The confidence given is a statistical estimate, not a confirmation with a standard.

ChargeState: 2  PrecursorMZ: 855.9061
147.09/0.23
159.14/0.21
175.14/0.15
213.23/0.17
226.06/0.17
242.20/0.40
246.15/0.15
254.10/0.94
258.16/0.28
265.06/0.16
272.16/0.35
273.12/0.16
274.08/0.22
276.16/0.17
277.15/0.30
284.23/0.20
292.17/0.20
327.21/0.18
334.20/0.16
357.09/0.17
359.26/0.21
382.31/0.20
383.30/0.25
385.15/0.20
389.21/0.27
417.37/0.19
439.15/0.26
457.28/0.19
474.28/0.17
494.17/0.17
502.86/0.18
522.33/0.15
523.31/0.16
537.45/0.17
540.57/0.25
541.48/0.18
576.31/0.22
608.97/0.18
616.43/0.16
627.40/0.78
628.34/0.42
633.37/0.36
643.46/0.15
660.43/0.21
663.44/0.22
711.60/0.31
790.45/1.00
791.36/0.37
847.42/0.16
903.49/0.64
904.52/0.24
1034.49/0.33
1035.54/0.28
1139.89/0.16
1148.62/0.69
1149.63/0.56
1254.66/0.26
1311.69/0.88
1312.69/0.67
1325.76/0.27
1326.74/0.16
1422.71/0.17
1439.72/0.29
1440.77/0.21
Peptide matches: {"GTIQYNMLYSTYEK": "99%"}
Formula: C77H115N17O25S | Monoisotopic mass: 1709.7971 Da | Precursor neutral mass: 1709.798 Da | Cleavage: one end was not made by the enzyme
Peak annotations:
147.09 → y1
159.14 → b2
258.16 → y2-H2O
272.16 → b3
276.16 → y2
382.31 → b4-H2O
383.30 → b4-NH3
439.15 → y3
522.33 → y4-H2O
523.31 → y4-NH3
627.40 → y5
628.34 → y5 M+1
660.43 → b6-NH3
790.45 → y6
791.36 → y6 M+1
903.49 → y7
1034.49 → y8
1035.54 → y8 M+1
1148.62 → y9
1149.63 → y9 M+1
1254.66 → b11-H2O
1311.69 → y10
1312.69 → y10 M+1
1422.71 → y11-NH3
1439.72 → y11
1440.77 → y11 M+1

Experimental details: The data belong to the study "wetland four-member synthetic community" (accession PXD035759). Cell pellets lysed in SDS/DTT buffer at 60 °C, TCA/acetone precipitation, filter-aided sample preparation with Trypsin/LysC digestion; 2D-LC-MS/MS, label-free, on an Orbitrap instrument. Experimental condition: organism: Ruminiclostridium cellulolyticum + Desulfovibrio vulgaris + Methanospirillum hungatei + Methanosaeta concilii; strain: H10 + Hildenborough + JF-1 + GP6; material: cells (quad-culture cell pellet); medium: modified VM medium with 10 g/L cellulose. Digestion enzyme: trypsin. Spectra were acquired by HCD fragmentation; the instrument was LTQ Orbitrap Elite. Fragments were measured at unit resolution, so match them within 0.5 m/z.